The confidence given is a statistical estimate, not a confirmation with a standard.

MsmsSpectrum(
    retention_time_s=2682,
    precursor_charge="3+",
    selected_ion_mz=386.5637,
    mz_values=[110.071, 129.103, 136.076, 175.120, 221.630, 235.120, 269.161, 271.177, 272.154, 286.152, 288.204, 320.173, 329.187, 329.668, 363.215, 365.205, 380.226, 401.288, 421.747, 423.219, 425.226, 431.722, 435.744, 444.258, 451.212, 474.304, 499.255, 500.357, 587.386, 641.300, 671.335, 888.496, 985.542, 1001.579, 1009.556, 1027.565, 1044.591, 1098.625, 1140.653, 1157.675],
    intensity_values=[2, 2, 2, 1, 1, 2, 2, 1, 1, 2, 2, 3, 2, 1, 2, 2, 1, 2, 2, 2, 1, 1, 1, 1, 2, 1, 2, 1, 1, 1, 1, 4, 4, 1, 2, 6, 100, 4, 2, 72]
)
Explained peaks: 221.63: b3²⁺, 271.18: y2-NH3, 286.15: b2, 288.20: y2, 329.67: b5²⁺, 401.29: y3, 425.23: b3-NH3, 435.74: b7²⁺, 500.36: y4, 587.39: y5, 641.30: b5-NH3, 1001.58: y8, 1009.56: b8-NH3, 1157.68: precursor
Peptide: RERESVLRL, probability 0.90
Share of listed intensity explained: 37%; Bonds covered: 7 of 8; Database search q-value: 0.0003; Protein match: E3 ubiquitin-protein ligase UBR5 (UBR5, O95071); Order not shown by the fragments: R8-L9

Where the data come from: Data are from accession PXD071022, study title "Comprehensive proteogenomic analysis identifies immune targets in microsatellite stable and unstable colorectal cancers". Derived from Homo sapiens. The sample: material: primary tumor tissue (large intestine); clinical group: colorectal adenocarcinoma; extract: HLA class I peptides (W6/32 immunoprecipitation). No enzymatic digestion preceded the measurement of these peptides. The peptides were measured on Orbitrap Ascend.